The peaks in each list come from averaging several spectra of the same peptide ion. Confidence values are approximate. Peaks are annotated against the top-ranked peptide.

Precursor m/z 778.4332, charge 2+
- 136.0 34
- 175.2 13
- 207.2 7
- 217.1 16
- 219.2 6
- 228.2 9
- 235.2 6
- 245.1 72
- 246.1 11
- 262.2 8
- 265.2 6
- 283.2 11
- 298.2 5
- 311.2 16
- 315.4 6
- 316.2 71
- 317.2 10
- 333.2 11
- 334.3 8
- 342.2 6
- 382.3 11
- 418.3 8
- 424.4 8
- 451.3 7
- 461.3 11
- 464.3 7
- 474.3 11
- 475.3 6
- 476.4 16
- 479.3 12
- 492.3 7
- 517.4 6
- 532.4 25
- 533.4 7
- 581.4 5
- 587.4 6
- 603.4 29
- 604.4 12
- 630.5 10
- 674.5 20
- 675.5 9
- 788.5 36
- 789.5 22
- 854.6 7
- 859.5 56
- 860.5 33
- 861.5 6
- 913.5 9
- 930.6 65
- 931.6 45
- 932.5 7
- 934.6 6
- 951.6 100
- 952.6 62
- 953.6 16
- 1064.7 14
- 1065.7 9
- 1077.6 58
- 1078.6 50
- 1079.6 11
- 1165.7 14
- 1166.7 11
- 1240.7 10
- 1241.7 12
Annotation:
m/z 951.6: y9
m/z 952.6: y9 M+1
m/z 136.0: imm Y
m/z 789.5: b8
m/z 674.5: a7
m/z 476.4: y9²⁺
m/z 1064.7: y10
m/z 1165.7: y11
m/z 175.2: y1
m/z 474.3: b5-H2O
m/z 1166.7: y11 M+1
m/z 630.5: y6
m/z 228.2: b3
m/z 1065.7: y10 M+1
m/z 854.6: y8
m/z 492.3: b5
m/z 464.3: a5
m/z 517.4: y5
m/z 342.2: y3-NH3
m/z 934.6: y9-NH3
m/z 587.4: b6-H2O
Peptide: GGIYTLPSHLSALAR
P(correct): 0.99
PTMs: none; Calculated mass: 1554.8518 Da; Matched intensity: 32%; Bond coverage: 9 of 14

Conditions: Origin (species): Zea mays. How were the ions fragmented? By HCD. Fragment m/z values are accurate only to about 0.5.